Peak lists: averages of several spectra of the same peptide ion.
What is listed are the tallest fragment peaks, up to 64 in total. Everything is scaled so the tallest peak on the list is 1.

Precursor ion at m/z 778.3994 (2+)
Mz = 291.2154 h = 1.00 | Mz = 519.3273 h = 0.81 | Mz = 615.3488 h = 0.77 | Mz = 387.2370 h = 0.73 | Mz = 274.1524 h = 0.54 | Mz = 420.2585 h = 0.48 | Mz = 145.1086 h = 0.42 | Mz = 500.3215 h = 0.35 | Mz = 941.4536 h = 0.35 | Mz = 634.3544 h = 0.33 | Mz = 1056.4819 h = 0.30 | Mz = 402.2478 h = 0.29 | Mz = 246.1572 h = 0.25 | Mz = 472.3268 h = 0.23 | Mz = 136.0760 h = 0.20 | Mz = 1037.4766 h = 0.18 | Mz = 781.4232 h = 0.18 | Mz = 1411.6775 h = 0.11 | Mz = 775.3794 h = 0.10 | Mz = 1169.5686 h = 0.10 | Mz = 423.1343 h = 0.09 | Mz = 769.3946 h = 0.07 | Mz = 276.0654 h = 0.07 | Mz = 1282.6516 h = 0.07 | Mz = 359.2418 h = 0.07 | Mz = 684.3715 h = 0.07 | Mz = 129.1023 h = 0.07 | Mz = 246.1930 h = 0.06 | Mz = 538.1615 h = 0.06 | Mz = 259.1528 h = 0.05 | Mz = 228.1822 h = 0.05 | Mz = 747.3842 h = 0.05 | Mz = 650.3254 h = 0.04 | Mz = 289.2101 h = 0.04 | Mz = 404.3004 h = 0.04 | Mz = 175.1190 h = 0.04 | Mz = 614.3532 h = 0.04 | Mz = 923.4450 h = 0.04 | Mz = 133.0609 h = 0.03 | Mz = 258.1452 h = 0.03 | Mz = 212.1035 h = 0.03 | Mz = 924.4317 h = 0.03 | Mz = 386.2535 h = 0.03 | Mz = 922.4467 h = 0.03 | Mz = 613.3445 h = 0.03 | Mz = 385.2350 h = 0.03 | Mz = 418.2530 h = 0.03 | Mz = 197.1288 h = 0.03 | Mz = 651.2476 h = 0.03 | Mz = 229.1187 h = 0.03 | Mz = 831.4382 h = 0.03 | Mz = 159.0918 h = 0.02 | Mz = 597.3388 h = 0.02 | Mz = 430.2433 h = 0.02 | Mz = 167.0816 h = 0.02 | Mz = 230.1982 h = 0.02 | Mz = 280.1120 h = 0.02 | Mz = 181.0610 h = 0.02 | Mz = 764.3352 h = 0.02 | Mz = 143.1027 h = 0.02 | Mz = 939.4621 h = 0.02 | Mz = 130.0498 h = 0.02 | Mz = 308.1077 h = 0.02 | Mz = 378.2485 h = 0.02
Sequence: (itraq4)-ELIDC(cam)FDVEK(itraq4)
Estimated confidence: confident
Runners-up: nothing close
Modifications: an iTRAQ 4-plex tag on the N-terminus, carbamidomethylation on C5 and an iTRAQ 4-plex tag on K10
Elemental formula: C63[13C]6H110N14[15N]2O22S
Intensity explained: 86%
Cleavages seen: 9 of 9
Residues the ladder does not order: none
Assigned peaks:
Mz = 291.2154 h = 1.00 ion = y1+ | Mz = 519.3273 h = 0.81 ion = y3+ | Mz = 615.3488 h = 0.77 ion = b4+ | Mz = 387.2370 h = 0.73 ion = b2+ | Mz = 274.1524 h = 0.54 ion = b1+ | Mz = 420.2585 h = 0.48 ion = y2+ | Mz = 145.1086 h = 0.42 ion = tag ion | Mz = 500.3215 h = 0.35 ion = b3+ | Mz = 941.4536 h = 0.35 ion = y6+ | Mz = 634.3544 h = 0.33 ion = y4+ | Mz = 1056.4819 h = 0.30 ion = y7+ | Mz = 402.2478 h = 0.29 ion = y2-H2O+ | Mz = 246.1572 h = 0.25 ion = a1+ | Mz = 472.3268 h = 0.23 ion = a3+ | Mz = 136.0760 h = 0.20 ion = ? | Mz = 1037.4766 h = 0.18 ion = b7+ | Mz = 781.4232 h = 0.18 ion = y5+ | Mz = 1411.6775 h = 0.11 ion = ? | Mz = 775.3794 h = 0.10 ion = b5+ | Mz = 1169.5686 h = 0.10 ion = y8+ | Mz = 423.1343 h = 0.09 ion = internal DC(cam)F | Mz = 769.3946 h = 0.07 ion = parent-H2O++ | Mz = 276.0654 h = 0.07 ion = internal DC(cam) | Mz = 1282.6516 h = 0.07 ion = y9+ | Mz = 359.2418 h = 0.07 ion = a2+ | Mz = 684.3715 h = 0.07 ion = ? | Mz = 129.1023 h = 0.07 ion = ? | Mz = 246.1930 h = 0.06 ion = ? | Mz = 538.1615 h = 0.06 ion = internal DC(cam)FD | Mz = 259.1528 h = 0.05 ion = ? | Mz = 228.1822 h = 0.05 ion = ? | Mz = 747.3842 h = 0.05 ion = a5+ | Mz = 650.3254 h = 0.04 ion = ? | Mz = 289.2101 h = 0.04 ion = ? | Mz = 404.3004 h = 0.04 ion = ? | Mz = 175.1190 h = 0.04 ion = ? | Mz = 614.3532 h = 0.04 ion = ? | Mz = 923.4450 h = 0.04 ion = y6-H2O+ | Mz = 133.0609 h = 0.03 ion = ? | Mz = 258.1452 h = 0.03 ion = ? | Mz = 212.1035 h = 0.03 ion = ? | Mz = 924.4317 h = 0.03 ion = y6-NH3+ | Mz = 386.2535 h = 0.03 ion = ? | Mz = 922.4467 h = 0.03 ion = b6+ | Mz = 613.3445 h = 0.03 ion = ? | Mz = 385.2350 h = 0.03 ion = ? | Mz = 418.2530 h = 0.03 ion = ? | Mz = 197.1288 h = 0.03 ion = ? | Mz = 651.2476 h = 0.03 ion = ? | Mz = 229.1187 h = 0.03 ion = internal ID | Mz = 831.4382 h = 0.03 ion = ? | Mz = 159.0918 h = 0.02 ion = ? | Mz = 597.3388 h = 0.02 ion = b4-H2O+ | Mz = 430.2433 h = 0.02 ion = ? | Mz = 167.0816 h = 0.02 ion = ? | Mz = 230.1982 h = 0.02 ion = ? | Mz = 280.1120 h = 0.02 ion = internal C(cam)F-CO | Mz = 181.0610 h = 0.02 ion = ? | Mz = 764.3352 h = 0.02 ion = ? | Mz = 143.1027 h = 0.02 ion = ? | Mz = 939.4621 h = 0.02 ion = ? | Mz = 130.0498 h = 0.02 ion = ? | Mz = 308.1077 h = 0.02 ion = internal C(cam)F | Mz = 378.2485 h = 0.02 ion = ?

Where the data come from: Species sampled: Plasmodium falciparum. Precursors were fragmented using HCD.